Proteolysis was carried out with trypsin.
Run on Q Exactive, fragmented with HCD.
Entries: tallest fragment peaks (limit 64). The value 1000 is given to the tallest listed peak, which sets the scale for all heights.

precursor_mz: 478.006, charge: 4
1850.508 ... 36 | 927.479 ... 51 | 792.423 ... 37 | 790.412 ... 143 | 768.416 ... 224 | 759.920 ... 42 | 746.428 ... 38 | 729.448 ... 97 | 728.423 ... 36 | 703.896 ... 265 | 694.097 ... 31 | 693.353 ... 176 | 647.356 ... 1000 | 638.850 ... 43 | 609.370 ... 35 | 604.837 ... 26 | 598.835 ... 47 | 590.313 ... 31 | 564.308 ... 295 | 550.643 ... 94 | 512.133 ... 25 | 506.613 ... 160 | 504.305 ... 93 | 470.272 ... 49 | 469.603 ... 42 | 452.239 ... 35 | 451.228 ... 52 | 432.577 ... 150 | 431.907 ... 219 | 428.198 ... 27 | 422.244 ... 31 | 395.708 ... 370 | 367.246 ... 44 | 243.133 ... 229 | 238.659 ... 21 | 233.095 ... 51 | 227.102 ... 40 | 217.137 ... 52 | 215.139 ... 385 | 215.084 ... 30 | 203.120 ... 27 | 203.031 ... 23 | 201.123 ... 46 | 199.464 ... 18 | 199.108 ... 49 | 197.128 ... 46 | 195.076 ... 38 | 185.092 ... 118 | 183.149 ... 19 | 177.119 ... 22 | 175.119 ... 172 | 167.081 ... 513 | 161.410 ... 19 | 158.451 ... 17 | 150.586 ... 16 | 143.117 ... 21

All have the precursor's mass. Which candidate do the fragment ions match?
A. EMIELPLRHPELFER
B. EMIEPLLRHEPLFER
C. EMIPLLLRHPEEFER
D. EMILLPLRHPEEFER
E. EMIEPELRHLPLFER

EMIELPLRHPELFER, labeled A. Count the b and y ions that match: 13 for A, 10 for B, 3 for C, 3 for D and 6 for E.

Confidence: secure, 99%
Labelled peaks: 175.119 y1 +R, 451.228 y3 +FE, 564.308 y4 +L, 693.353 y5 +E, 790.412 y6 +P, 395.708 y6^2+, 927.479 y7 +H, 598.835 y9^2+ +LR, 647.356 y10^2+ +P, 431.907 y10^3+, 703.896 y11^2+ +L, 469.603 y11^3+, 768.416 y12^2+ +E, 590.313 y9-NH3^2+, 638.850 y10-NH3^2+, 759.920 y12-NH3^2+, 233.095 a2, 199.108 int PE-CO, 215.139 int IE-CO, 227.102 int PE, 243.133 int IE, 367.246 int PLR, 504.305 int PLRH